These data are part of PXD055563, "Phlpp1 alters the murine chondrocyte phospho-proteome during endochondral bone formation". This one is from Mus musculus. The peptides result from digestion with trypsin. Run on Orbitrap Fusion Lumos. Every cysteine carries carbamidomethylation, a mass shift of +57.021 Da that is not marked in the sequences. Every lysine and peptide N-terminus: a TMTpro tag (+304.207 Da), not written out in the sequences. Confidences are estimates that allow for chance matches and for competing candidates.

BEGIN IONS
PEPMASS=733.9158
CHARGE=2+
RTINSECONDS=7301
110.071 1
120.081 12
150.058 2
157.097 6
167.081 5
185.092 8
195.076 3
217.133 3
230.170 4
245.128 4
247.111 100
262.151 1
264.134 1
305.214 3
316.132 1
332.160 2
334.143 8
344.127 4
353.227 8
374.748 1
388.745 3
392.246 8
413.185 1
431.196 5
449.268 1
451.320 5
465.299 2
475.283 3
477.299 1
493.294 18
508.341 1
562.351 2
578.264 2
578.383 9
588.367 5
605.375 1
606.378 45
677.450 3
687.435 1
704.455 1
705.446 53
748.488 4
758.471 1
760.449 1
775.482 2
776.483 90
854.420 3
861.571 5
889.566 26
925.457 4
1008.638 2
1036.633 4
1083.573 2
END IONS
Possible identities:
1) STIVAIFPSPM (0.99)
Modifications: only the fixed ones | Intensity explained: 90% | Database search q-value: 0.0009 | Specificity: one end was not made by the enzyme
Interpreted peaks: 120.081 = imm. F, 150.058 = y1, 157.097 = int(PS-CO), 167.081 = int(PS-H2O), 185.092 = int(PS), 217.133 = int(FP-CO), 245.128 = int(FP), 247.111 = y2, 305.214 = tag ion, 316.132 = y3-H2O, 332.160 = int(FPS), 334.143 = y3, 392.246 = b1, 413.185 = y4-H2O, 431.196 = y4, 465.299 = a2, 475.283 = b2-H2O, 493.294 = b2, 578.264 = y5, 578.383 = a3, 588.367 = b3-H2O, 606.378 = b3, 677.450 = a4, 687.435 = b4-H2O, 705.446 = b4, 748.488 = a5, 758.471 = b5-H2O, 776.483 = b5, 861.571 = a6, 889.566 = b6, 1008.638 = a7, 1036.633 = b7